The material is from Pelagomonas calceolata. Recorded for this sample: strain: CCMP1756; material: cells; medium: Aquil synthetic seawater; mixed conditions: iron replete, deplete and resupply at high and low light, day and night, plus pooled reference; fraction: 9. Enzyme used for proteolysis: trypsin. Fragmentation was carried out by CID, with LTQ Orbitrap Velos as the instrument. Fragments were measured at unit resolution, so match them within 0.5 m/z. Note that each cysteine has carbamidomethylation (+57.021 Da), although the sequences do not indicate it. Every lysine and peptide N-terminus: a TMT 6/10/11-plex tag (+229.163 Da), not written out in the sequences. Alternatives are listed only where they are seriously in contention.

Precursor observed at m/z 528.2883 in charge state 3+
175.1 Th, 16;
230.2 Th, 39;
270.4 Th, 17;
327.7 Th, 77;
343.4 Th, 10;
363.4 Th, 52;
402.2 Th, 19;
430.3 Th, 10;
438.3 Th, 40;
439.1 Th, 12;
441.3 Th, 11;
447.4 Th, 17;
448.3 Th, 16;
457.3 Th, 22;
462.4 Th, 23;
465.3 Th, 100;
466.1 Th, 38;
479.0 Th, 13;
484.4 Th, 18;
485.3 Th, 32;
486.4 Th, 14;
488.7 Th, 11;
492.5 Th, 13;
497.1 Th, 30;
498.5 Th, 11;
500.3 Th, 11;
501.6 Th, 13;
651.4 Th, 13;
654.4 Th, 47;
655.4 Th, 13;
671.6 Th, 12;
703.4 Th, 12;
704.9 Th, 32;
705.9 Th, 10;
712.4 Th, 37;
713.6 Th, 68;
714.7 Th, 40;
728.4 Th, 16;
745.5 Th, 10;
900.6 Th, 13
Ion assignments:
175.1  y1
270.4  b3^2
327.7  b4^2
363.4  b5^2
402.2  b2
430.3  y3
465.3  y8^2
654.4  b4
655.4  b4 isotope
704.9  b11^2
728.4  y6-17
745.5  y6
Sequences that fit:
1. TAHDALGEEVRR, 0.99
Modifications: only the fixed ones
Elemental formula: C63[13C]4H112N21[15N]O22
Matched intensity: 41%
Backbone bonds with an ion: 7 of 11
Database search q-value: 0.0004
Source protein: CW-type domain-containing protein (PECAL_5P27290, A0A8J2SR36)
Neutral mass: 1581.843 Da